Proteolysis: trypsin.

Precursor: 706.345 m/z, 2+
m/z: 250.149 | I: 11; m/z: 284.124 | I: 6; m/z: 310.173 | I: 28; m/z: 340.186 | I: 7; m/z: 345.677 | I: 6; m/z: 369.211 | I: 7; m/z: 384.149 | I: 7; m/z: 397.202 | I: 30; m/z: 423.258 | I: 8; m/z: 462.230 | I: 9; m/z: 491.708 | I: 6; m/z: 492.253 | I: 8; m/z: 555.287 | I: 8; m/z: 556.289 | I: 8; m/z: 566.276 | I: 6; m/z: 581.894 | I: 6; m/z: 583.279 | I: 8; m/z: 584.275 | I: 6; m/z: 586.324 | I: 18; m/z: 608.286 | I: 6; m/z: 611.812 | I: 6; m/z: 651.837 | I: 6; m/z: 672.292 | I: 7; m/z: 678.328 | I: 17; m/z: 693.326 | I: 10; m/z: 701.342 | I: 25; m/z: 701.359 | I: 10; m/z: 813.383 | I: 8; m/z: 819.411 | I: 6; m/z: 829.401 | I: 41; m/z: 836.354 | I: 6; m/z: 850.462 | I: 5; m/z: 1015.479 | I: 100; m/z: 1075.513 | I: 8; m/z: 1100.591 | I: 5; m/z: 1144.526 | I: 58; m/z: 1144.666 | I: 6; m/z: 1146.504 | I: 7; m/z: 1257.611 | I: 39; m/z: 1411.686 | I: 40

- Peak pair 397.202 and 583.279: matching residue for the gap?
  Here the gap is 186.077, a match for tryptophan (W) with its residue mass of 186.079.

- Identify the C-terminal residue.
  K = lysine.

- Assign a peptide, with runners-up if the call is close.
  GPLEWQDYIYK
Certainty: 0.99

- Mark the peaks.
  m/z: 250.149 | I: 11 b3-H2O; m/z: 284.124 | I: 6 n/a; m/z: 310.173 | I: 28 y2; m/z: 340.186 | I: 7 PLE internal; m/z: 345.677 | I: 6 n/a; m/z: 369.211 | I: 7 a4; m/z: 384.149 | I: 7 n/a; m/z: 397.202 | I: 30 b4; m/z: 423.258 | I: 8 y3; m/z: 462.230 | I: 9 n/a; m/z: 491.708 | I: 6 n/a; m/z: 492.253 | I: 8 n/a; m/z: 555.287 | I: 8 a5; m/z: 556.289 | I: 8 n/a; m/z: 566.276 | I: 6 n/a; m/z: 581.894 | I: 6 n/a; m/z: 583.279 | I: 8 b5; m/z: 584.275 | I: 6 n/a; m/z: 586.324 | I: 18 y4; m/z: 608.286 | I: 6 n/a; m/z: 611.812 | I: 6 n/a; m/z: 651.837 | I: 6 n/a; m/z: 672.292 | I: 7 n/a; m/z: 678.328 | I: 17 n/a; m/z: 693.326 | I: 10 b6-H2O; m/z: 701.342 | I: 25 y5; m/z: 701.359 | I: 10 n/a; m/z: 813.383 | I: 8 n/a; m/z: 819.411 | I: 6 n/a; m/z: 829.401 | I: 41 y6; m/z: 836.354 | I: 6 n/a; m/z: 850.462 | I: 5 n/a; m/z: 1015.479 | I: 100 y7; m/z: 1075.513 | I: 8 n/a; m/z: 1100.591 | I: 5 n/a; m/z: 1144.526 | I: 58 y8; m/z: 1144.666 | I: 6 n/a; m/z: 1146.504 | I: 7 n/a; m/z: 1257.611 | I: 39 y9; m/z: 1411.686 | I: 40 p

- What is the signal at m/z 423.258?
  It is y3 at m/z 423.258: the last 3 residues (IYK), charge 1+.